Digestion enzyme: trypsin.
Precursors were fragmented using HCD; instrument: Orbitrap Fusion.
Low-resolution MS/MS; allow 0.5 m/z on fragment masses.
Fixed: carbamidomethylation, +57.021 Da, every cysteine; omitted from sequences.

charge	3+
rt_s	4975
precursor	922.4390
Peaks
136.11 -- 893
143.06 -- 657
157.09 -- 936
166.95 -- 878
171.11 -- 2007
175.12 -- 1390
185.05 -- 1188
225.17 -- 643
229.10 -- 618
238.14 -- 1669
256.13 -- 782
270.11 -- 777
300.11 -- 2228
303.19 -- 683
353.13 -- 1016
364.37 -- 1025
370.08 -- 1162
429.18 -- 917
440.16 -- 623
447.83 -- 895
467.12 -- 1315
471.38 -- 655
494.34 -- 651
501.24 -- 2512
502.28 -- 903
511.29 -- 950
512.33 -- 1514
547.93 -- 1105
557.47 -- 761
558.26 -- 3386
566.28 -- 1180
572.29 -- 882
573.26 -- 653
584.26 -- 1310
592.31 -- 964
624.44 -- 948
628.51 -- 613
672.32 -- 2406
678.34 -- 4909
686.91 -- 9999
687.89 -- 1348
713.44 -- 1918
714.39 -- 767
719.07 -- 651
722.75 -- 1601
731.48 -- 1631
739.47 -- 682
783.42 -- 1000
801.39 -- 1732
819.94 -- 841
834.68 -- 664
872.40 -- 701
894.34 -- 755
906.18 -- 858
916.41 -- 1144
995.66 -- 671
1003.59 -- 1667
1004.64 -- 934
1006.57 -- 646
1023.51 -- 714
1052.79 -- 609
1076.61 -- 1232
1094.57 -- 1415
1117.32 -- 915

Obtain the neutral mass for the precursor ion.
2764.295 Da, found by subtracting 1.00728 from the m/z and multiplying the difference by 3.

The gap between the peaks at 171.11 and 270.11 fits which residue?
The gap comes to 99.00. The residue that fits is valine (V), residue mass 99.07.

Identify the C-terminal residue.
It is arginine (R).

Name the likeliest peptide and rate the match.
1. VAVGGSIFYEAIDAPSANSDENGPTQR, 0.99

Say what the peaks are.
m/z 175.12: y1
m/z 303.19: y2
m/z 501.24: y4
m/z 558.26: y5
m/z 672.32: y6
m/z 801.39: y7
m/z 916.41: y8
m/z 1003.59: y9
m/z 686.91: y13 2+
m/z 722.75: y14 2+
m/z 171.11: b2
m/z 270.11: b3
m/z 471.38: b6
m/z 584.26: b7
m/z 731.48: b8
m/z 894.34: b9
m/z 1023.51: b10
m/z 1094.57: b11
m/z 547.93: b11 2+
m/z 157.09: y1-H2O
m/z 783.42: y7-H2O
m/z 566.28: b7-H2O
m/z 1076.61: b11-H2O
m/z 143.06: a2
m/z 713.44: b8-H2O or y14-H2O 2+
m/z 136.11: imm Y
m/z 502.28: y4 isotope
m/z 1004.64: y9 isotope

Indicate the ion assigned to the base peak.
The ion y13 2+ accounts for m/z 686.91: the last 13 residues (PSANSDENGPTQR), charge 2+.